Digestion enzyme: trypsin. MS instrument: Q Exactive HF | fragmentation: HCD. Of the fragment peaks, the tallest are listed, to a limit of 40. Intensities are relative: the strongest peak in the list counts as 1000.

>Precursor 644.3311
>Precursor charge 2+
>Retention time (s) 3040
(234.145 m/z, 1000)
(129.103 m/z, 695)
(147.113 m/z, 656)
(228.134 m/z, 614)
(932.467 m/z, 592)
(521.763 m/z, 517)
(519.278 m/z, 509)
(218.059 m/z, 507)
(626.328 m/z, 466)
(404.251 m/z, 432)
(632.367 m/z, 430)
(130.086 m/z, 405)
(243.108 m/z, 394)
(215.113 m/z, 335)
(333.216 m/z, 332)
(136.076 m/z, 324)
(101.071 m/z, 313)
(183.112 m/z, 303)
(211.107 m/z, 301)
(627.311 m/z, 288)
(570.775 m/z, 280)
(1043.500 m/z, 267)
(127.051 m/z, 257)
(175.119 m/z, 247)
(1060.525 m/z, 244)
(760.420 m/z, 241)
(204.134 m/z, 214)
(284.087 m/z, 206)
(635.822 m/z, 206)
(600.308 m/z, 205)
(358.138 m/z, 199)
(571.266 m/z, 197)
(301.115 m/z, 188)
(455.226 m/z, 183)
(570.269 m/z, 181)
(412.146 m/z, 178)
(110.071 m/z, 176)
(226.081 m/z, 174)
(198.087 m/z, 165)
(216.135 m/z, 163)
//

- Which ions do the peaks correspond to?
  101.071 = Imm-Q; 129.103 = y1-H2O; 130.086 = y1-NH3; 147.113 = y1; 211.107 = b2-NH3; 215.113 = NQ-CO internal; 216.135 = y2-H2O; 228.134 = b2; 234.145 = y2; 243.108 = NQ internal; 301.115 = QD[Carbamidomethyl] internal; 333.216 = y3; 404.251 = y4; 519.278 = y5; 521.763 = y9-H2O(2+); 632.367 = y6; 635.822 = p-NH3(2+); 760.420 = y7; 932.467 = y8; 1043.500 = y9-NH3; 1060.525 = y9

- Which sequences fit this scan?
  * LNQD[Carbamidomethyl]QLDAVSK: probable, 90%

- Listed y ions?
  y1, y2, y3, y4, y5, y6, y7, y8 and y9.

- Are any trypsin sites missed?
  None.

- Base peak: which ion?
  You are looking at y2 at m/z 234.145, which corresponds to the last 2 residues (SK), charge 1+.